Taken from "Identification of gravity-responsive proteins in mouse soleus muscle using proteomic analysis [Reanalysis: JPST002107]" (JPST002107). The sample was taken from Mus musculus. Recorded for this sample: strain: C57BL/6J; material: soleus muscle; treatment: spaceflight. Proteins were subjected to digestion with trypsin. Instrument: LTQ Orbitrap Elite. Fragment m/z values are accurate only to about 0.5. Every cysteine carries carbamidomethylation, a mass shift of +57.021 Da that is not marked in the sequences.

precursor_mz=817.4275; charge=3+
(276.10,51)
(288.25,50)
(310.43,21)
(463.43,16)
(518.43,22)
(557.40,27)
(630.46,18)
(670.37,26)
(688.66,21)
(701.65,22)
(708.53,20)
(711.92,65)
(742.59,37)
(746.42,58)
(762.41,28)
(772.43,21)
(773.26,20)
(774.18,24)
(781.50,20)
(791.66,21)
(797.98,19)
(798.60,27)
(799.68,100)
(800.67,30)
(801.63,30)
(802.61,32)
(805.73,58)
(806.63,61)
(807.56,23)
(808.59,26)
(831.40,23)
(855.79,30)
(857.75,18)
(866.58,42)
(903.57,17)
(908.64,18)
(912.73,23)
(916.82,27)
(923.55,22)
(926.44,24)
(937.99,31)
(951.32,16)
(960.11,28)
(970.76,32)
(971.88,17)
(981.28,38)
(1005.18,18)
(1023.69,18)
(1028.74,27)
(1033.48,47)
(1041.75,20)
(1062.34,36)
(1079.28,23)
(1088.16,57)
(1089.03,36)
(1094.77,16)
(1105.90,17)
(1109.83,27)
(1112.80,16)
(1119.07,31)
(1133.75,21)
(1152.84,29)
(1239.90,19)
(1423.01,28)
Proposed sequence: no peptide assigned
Observed mass: 2449.261 Da